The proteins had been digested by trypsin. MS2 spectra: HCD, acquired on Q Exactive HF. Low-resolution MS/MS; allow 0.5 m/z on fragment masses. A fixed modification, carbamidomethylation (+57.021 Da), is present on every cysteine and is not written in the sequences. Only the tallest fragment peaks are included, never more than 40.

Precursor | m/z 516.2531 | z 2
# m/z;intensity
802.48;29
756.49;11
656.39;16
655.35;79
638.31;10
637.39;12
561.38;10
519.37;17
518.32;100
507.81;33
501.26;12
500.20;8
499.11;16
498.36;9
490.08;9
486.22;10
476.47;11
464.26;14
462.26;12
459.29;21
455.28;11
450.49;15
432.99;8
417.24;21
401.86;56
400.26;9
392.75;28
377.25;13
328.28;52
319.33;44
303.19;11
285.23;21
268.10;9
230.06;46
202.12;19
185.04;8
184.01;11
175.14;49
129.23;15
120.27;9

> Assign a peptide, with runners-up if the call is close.
NDFHTNKR
Estimated probability: 99%
Alternative assignments: none in contention

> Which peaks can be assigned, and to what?
175.14 y(1), 202.12 a(2), 230.06 b(2), 285.23 y(2)-H2O, 303.19 y(2), 319.33 y(5)-H2O^2, 328.28 y(5)^2, 377.25 b(3), 400.26 y(3)-NH3, 401.86 y(6)^2, 417.24 y(3), 459.29 y(7)^2, 486.22 a(4), 501.26 y(4)-NH3, 518.32 y(4), 519.37 y(4)+i, 637.39 y(5)-H2O, 655.35 y(5), 656.39 y(5)+i, 802.48 y(6)